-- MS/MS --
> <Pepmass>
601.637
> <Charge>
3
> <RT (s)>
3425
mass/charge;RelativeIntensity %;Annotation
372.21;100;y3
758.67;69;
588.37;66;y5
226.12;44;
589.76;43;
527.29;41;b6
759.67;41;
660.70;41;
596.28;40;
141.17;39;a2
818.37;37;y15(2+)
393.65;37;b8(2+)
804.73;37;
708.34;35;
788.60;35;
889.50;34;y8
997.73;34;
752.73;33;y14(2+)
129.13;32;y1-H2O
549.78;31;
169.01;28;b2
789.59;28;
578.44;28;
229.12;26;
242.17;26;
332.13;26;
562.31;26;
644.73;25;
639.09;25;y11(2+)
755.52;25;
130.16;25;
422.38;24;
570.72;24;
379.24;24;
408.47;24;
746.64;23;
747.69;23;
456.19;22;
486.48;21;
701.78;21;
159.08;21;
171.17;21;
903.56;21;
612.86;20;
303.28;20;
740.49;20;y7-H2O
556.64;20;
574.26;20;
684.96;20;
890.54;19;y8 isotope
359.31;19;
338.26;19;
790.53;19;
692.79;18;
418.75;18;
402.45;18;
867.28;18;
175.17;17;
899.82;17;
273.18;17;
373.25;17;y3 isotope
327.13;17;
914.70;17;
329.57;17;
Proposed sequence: APMAGVMQQMGLTDPKK
Match probability: 99%
Modifications: none
Molecular formula: C76H131N21O23S3
Matched intensity: 29%
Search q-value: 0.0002
Neutral mass: 1801.889 Da
Residues whose order the peaks leave open: A1-P2, A4-V6, M7-Q8, M10-L12, T13-D14, P15-K17

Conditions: The sample was sourced from Methylorubrum extorquens PA1. The sample: strain: PA1; material: bacterial cells. Digestion enzyme: trypsin. The instrument was Orbitrap Fusion, and the fragmentation method was HCD. Fragment tolerance: 0.5 m/z.